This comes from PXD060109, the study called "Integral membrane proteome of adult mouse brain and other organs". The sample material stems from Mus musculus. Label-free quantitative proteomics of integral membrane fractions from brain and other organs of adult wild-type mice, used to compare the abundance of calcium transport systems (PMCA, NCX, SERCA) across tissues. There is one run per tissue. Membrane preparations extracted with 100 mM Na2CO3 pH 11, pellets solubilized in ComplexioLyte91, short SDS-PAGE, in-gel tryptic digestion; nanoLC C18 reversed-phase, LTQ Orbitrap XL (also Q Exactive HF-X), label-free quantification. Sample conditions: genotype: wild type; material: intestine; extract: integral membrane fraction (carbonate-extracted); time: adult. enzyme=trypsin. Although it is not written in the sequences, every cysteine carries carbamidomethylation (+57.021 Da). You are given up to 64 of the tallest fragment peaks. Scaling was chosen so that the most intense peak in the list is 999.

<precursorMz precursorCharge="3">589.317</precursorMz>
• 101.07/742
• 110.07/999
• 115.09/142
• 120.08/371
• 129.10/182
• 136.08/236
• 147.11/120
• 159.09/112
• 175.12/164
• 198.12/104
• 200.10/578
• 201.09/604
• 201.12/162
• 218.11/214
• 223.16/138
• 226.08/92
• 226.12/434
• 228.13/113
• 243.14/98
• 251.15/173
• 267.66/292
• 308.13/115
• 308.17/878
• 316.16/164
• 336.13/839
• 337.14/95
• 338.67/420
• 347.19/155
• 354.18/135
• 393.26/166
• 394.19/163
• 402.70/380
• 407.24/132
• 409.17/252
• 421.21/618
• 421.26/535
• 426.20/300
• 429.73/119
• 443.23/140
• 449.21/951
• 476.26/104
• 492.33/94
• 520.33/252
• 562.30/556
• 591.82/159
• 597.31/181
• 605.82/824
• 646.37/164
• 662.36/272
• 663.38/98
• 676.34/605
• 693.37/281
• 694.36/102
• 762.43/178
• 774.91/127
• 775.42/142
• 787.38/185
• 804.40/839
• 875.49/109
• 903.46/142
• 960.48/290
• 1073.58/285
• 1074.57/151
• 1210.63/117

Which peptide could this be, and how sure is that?
#1 [Gln->pyro-Glu]-QSHILNQVGIHIPQQA: 0.99

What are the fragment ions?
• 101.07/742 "imm. Q"
• 110.07/999 "imm. H"
• 115.09/142 "?"
• 120.08/371 "?"
• 129.10/182 "?"
• 136.08/236 "?"
• 147.11/120 "?"
• 159.09/112 "?"
• 175.12/164 "?"
• 198.12/104 "internal PQ-CO"
• 200.10/578 "y2-H2O"
• 201.09/604 "y2-NH3"
• 201.12/162 "?"
• 218.11/214 "y2"
• 223.16/138 "internal HI-CO"
• 226.08/92 "?"
• 226.12/434 "internal PQ"
• 228.13/113 "internal LN"
• 243.14/98 "?"
• 251.15/173 "internal HI"
• 267.66/292 "?"
• 308.13/115 "a3"
• 308.17/878 "internal GIH"
• 316.16/164 "?"
• 336.13/839 "b3"
• 337.14/95 "?"
• 338.67/420 "b6++"
• 347.19/155 "y6++"
• 354.18/135 "internal PQQ"
• 393.26/166 "?"
• 394.19/163 "b7-NH3++"
• 402.70/380 "b7++"
• 407.24/132 "internal VGIH"
• 409.17/252 "?"
• 421.21/618 "?"
• 421.26/535 "internal GIHI"
• 426.20/300 "y4-NH3"
• 429.73/119 "?"
• 443.23/140 "y4"
• 449.21/951 "b4"
• 476.26/104 "internal HIPQ"
• 492.33/94 "?"
• 520.33/252 "?"
• 562.30/556 "b5"
• 591.82/159 "?"
• 597.31/181 "b11-NH3++"
• 605.82/824 "b11++"
• 646.37/164 "?"
• 662.36/272 "b12++"
• 663.38/98 "?"
• 676.34/605 "b6"
• 693.37/281 "y6"
• 694.36/102 "?"
• 762.43/178 "?"
• 774.91/127 "b14++"
• 775.42/142 "?"
• 787.38/185 "b7-NH3"
• 804.40/839 "b7"
• 875.49/109 "?"
• 903.46/142 "b8"
• 960.48/290 "b9"
• 1073.58/285 "b10"
• 1074.57/151 "?"
• 1210.63/117 "b11"

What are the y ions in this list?
y2, y4 and y6.

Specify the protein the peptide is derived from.
Golgi membrane protein 1 (Golm1, Q91XA2), residues 378 to 393.

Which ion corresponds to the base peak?
The peak at m/z 110.07 is imm. H: the immonium ion of histidine.

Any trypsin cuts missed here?
No site was missed.